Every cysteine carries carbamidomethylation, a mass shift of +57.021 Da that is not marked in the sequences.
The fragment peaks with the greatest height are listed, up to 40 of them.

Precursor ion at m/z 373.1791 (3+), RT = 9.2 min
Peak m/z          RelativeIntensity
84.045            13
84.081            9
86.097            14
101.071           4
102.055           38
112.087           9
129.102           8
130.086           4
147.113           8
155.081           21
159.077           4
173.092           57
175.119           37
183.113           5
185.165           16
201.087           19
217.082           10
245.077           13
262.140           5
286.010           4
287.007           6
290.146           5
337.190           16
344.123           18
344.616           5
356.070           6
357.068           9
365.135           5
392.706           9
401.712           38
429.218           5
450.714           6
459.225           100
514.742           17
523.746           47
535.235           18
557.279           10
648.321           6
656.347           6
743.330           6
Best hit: AEDEVQRDR
Reliability: confident, 99%
PTMs: none; Chemical formula: C43H72N16O19; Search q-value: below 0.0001; Precursor neutral mass: 1116.515 Da; Residues the ladder does not order: V5-R7
Assignments:
459.225 y7++
173.092 a2
523.746 y8++
401.712 y6++
102.055 immonium E
175.119 y1
201.087 b2
514.742 y8-H2O++
337.190 y5++
84.045 immonium E-H2O
245.077 internal ED
557.279 y4-NH3
217.082 internal ED-CO
392.706 y6-H2O++
112.087 immonium R-NH3
450.714 y7-NH3++
656.347 y5-NH3
429.218 y3-NH3
290.146 y2
101.071 immonium Q

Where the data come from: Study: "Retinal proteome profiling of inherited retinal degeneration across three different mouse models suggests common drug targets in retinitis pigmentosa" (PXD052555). Organism(s): Mus musculus. The sample: material: retina; genotype: wild type; health: healthy; time: postnatal day 38; setting: dark rearing to postnatal day 28, then cyclic light rearing for 9 days; sex: female. The protein sample was treated with trypsin for digestion. Tandem mass spectra were obtained on Q Exactive by means of HCD fragmentation.